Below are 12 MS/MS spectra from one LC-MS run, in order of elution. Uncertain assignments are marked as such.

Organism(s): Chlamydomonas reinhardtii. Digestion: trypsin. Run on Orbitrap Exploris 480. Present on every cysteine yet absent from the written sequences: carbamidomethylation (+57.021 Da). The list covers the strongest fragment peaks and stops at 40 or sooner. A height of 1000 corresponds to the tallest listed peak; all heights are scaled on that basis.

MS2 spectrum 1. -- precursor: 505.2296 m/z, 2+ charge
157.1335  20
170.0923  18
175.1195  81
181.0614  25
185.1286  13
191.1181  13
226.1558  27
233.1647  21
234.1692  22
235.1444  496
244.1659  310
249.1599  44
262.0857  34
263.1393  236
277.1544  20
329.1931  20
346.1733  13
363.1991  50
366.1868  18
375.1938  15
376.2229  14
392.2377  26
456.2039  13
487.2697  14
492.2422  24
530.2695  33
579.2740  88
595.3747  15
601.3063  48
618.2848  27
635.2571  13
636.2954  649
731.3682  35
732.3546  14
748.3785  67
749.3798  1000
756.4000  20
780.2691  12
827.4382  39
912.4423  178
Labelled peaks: 175.1195 -> y1; 329.1931 -> y3; 530.2695 -> y5; 601.3063 -> y6; 748.3785 -> y7; 262.0857 -> b2
Proposed peptide: NM(+15.99)FASNPGR
Match confidence: probable, 90%

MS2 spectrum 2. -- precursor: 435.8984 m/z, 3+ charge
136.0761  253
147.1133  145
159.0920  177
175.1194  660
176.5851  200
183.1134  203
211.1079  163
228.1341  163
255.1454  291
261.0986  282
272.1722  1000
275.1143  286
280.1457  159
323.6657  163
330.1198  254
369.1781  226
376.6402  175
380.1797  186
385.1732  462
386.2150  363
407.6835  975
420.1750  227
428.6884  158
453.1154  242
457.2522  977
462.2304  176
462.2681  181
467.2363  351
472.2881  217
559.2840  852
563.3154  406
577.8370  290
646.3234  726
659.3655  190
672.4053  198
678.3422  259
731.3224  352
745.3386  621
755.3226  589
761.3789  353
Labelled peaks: 175.1194 -> y1; 462.2304 -> y4; 559.2840 -> y5; 280.1457 -> y5(2+); 136.0761 -> imm Y
Proposed peptide: YKDQLVPSAER
Match confidence: probable, 90%

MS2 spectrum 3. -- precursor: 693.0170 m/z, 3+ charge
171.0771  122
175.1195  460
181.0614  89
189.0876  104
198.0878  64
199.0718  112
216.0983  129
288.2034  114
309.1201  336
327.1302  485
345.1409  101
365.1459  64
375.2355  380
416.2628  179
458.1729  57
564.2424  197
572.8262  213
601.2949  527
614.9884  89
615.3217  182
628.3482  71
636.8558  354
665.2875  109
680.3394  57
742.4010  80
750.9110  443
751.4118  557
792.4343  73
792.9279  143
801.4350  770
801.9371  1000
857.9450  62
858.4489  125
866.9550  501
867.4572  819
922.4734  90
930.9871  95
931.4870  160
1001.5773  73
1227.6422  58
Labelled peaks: 175.1195 -> y1; 375.2355 -> y3; 572.8262 -> y9(2+); 636.8558 -> y10(2+); 750.9110 -> y12(2+); 801.4350 -> y13(2+); 866.9550 -> y14(2+); 930.9871 -> y15(2+); 345.1409 -> b3; 601.2949 -> y5-18; 628.3482 -> y10-17(2+); 742.4010 -> y12-17(2+); 792.4343 -> y13-18(2+); 792.9279 -> y13-17(2+); 857.9450 -> y14-18(2+); 858.4489 -> y14-17(2+); 922.4734 -> y15-17(2+); 199.0718 -> b2-18; 327.1302 -> b3-18; 458.1729 -> b4-18; 189.0876 -> a2; 198.0878 -> internal SQ-18; 216.0983 -> internal SQ; 751.4118 -> y12(2+) 13C; 801.9371 -> y13(2+) 13C; 867.4572 -> y14(2+) 13C; 931.4870 -> y15(2+) 13C
Proposed peptide: ESQMTDIQKQIREDVTR
Match confidence: secure, 99%

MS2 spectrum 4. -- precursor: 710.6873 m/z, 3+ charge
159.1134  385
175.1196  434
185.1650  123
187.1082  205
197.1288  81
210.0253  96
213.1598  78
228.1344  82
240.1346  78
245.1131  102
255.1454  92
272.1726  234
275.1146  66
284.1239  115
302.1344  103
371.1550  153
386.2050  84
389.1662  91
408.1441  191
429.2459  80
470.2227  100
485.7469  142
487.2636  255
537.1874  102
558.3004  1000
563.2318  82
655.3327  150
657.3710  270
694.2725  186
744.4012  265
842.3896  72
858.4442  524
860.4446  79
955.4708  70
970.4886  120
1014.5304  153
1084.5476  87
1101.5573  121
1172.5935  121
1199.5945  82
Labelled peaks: 175.1196 -> y1; 272.1726 -> y2; 487.2636 -> y4; 558.3004 -> y5; 657.3710 -> y6; 744.4012 -> y7; 858.4442 -> y8; 1014.5304 -> y10; 1101.5573 -> y11; 1172.5935 -> y12; 187.1082 -> b2; 302.1344 -> b3; 389.1662 -> b4; 255.1454 -> y2-17; 1084.5476 -> y11-17; 284.1239 -> b3-18; 371.1550 -> b4-18; 470.2227 -> b5-18; 159.1134 -> a2; 228.1344 -> internal GGL; 386.2050 -> internal VASQ
Proposed peptide: SVDSVGGEGGLASGVNSVASQPR
Match confidence: secure, 99%

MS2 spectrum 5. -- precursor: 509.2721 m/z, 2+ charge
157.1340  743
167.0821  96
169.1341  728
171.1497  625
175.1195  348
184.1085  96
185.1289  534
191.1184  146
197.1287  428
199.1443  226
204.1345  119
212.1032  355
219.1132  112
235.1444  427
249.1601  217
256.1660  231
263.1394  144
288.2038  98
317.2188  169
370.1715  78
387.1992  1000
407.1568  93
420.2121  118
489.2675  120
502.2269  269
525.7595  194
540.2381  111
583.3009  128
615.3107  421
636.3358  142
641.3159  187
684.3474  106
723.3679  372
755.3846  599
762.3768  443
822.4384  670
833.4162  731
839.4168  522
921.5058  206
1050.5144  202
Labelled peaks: 175.1195 -> y1; 387.1992 -> y3; 502.2269 -> y4; 615.3107 -> y5; 762.3768 -> y6; 833.4162 -> y7; 185.1289 -> b2; 256.1660 -> b3; 370.1715 -> y3-17; 157.1340 -> a2
Proposed peptide: ALAFIDPDR
Match confidence: secure, 99%
Probably co-isolated: PVVSFGDIGK/2 at m/z 509.78, with 197.1287 -> b2; 204.1345 -> y2; 317.2188 -> y3; 489.2675 -> y5; 636.3358 -> y6; 723.3679 -> y7; 822.4384 -> y8; 921.5058 -> y9

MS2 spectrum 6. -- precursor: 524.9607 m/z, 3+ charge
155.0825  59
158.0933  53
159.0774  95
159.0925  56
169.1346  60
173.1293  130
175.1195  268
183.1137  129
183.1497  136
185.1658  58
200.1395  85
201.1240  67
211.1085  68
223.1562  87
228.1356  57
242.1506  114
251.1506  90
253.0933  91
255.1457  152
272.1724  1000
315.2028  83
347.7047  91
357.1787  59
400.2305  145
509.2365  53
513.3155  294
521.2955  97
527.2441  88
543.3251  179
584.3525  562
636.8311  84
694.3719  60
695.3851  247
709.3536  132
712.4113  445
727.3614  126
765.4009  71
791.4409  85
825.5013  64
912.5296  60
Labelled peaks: 175.1195 -> y1; 272.1724 -> y2; 694.3719 -> y6; 765.4009 -> y7; 695.3851 -> b6; 158.0933 -> y1-17; 255.1457 -> y2-17; 242.1506 -> internal IAG
Proposed peptide: YPHILAIAGLHDPR
Match confidence: probable, 90%
Probably co-isolated: QVESTLSLQALQPR/3 at m/z 523.96, with 228.1356 -> b2; 357.1787 -> b3; 400.2305 -> y3; 513.3155 -> y4; 584.3525 -> y5; 712.4113 -> y6; 825.5013 -> y7; 912.5296 -> y8

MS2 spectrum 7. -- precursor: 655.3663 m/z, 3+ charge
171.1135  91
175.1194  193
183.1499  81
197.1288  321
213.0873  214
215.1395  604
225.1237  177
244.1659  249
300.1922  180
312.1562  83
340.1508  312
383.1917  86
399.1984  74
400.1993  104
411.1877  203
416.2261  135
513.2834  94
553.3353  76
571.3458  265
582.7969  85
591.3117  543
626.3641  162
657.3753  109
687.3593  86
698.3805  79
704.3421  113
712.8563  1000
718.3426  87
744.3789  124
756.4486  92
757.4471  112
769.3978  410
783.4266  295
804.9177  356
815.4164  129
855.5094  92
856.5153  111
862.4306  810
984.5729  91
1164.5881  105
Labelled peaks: 244.1659 -> y2; 657.3753 -> y5; 756.4486 -> y6; 855.5094 -> y7; 571.3458 -> b5; 783.4266 -> b7; 553.3353 -> b5-18
Proposed peptide: KIETVPDPTQVVYHLPK
Match confidence: probable, 90%

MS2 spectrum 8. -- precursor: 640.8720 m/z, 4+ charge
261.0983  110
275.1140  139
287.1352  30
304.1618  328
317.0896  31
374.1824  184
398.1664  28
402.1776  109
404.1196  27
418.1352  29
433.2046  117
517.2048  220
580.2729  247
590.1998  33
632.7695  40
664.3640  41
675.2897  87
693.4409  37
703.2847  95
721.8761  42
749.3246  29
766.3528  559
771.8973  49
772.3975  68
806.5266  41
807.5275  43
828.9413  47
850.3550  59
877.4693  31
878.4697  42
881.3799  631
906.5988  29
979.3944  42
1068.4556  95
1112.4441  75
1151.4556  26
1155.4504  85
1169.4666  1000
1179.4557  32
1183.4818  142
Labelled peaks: 304.1618 -> y2; 771.8973 -> y14(2+); 693.4409 -> b7; 806.5266 -> b8; 287.1352 -> y2-17; 772.3975 -> y14(2+) 13C
Proposed peptide: VLRPGGLLVLTDSVQLGDRPGLER
Match confidence: uncertain, 60%

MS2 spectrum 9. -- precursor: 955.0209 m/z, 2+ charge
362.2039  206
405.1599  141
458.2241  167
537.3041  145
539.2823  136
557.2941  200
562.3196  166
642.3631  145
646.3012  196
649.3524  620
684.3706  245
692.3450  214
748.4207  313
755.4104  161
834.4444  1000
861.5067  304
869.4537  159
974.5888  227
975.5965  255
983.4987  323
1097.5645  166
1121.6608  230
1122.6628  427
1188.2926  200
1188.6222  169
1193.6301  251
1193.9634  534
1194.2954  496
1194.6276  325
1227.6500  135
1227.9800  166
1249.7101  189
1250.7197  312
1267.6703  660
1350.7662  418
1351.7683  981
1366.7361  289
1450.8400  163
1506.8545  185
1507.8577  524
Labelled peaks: 1097.5645 -> y9; 1267.6703 -> y11; 1366.7361 -> y12; 834.4444 -> y15(2+); 642.3631 -> b7; 1193.6301 -> y10-17; 1194.6276 -> y10-17 13C
Proposed peptide: LGAPGFVGLNYFQSLTPK
Match confidence: uncertain, 60%
Probably co-isolated: ASELGVTQFLLVSSLGTGK/2 at m/z 954.03, with 362.2039 -> y4; 458.2241 -> b5; 557.2941 -> b6; 562.3196 -> y6; 649.3524 -> y7; 748.4207 -> y8; 861.5067 -> y9; 974.5888 -> y10; 1121.6608 -> y11; 1249.7101 -> y12; 1350.7662 -> y13; 1506.8545 -> y15

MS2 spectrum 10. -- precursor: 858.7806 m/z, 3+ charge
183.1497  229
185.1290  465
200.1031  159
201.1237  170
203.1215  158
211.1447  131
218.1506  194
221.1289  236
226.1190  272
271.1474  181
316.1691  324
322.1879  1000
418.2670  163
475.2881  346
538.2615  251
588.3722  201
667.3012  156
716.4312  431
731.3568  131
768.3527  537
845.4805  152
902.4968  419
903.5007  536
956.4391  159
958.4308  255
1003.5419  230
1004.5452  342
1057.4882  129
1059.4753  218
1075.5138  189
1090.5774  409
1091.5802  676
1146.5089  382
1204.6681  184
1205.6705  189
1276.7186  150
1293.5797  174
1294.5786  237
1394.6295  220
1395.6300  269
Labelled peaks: 218.1506 -> y2; 418.2670 -> y4; 475.2881 -> y5; 588.3722 -> y6; 716.4312 -> y8; 845.4805 -> y9; 902.4968 -> y10; 1003.5419 -> y11; 1090.5774 -> y12; 185.1290 -> b2; 316.1691 -> b3; 201.1237 -> y2-17
Proposed peptide: LAMVSFFGYGVQALSTGEGALGSLAK
Match confidence: probable, 90%

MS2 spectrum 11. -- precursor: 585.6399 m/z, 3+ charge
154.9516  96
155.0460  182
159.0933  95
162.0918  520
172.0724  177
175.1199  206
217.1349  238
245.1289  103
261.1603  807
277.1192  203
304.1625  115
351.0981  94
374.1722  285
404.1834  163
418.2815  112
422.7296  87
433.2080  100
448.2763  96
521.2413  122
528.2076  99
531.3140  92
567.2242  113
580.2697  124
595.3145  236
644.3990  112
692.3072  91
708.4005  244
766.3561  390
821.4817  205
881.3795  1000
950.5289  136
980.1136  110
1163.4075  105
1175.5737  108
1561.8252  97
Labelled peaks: 448.2763 -> y4; 595.3145 -> y5; 708.4005 -> y6; 821.4817 -> y7; 950.5289 -> y8; 172.0724 -> b2; 692.3072 -> b6; 531.3140 -> y5-64; 644.3990 -> y6-64; 155.0460 -> b2-17; 528.2076 -> b5-17; 374.1722 -> internal PFE; 521.2413 -> internal PFEF
Proposed peptide: GNPFEFLELLM(+15.99)SLTK
Match confidence: secure, 99%

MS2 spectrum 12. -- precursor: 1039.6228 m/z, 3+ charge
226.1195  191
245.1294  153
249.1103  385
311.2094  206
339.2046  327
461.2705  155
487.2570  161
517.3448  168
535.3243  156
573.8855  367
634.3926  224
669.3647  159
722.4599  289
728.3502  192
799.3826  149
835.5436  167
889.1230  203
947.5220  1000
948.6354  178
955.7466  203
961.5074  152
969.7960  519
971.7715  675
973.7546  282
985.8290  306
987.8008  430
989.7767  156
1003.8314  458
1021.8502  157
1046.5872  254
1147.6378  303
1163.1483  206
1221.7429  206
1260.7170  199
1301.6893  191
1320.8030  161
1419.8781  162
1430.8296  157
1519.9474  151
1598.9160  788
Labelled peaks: 461.2705 -> y4; 947.5220 -> y8; 1046.5872 -> y9; 1147.6378 -> y10; 1260.7170 -> y11; 1430.8296 -> y13; 1598.9160 -> y15; 517.3448 -> b10(2+); 573.8855 -> b11(2+); 1419.8781 -> b14; 634.3926 -> b6-17; 226.1195 -> internal PAG; 339.2046 -> internal AAVP; 487.2570 -> internal PFIE
Proposed peptide: VVPNKLLGVLLMAAVPAGLITVPFIESINK
Match confidence: probable, 90%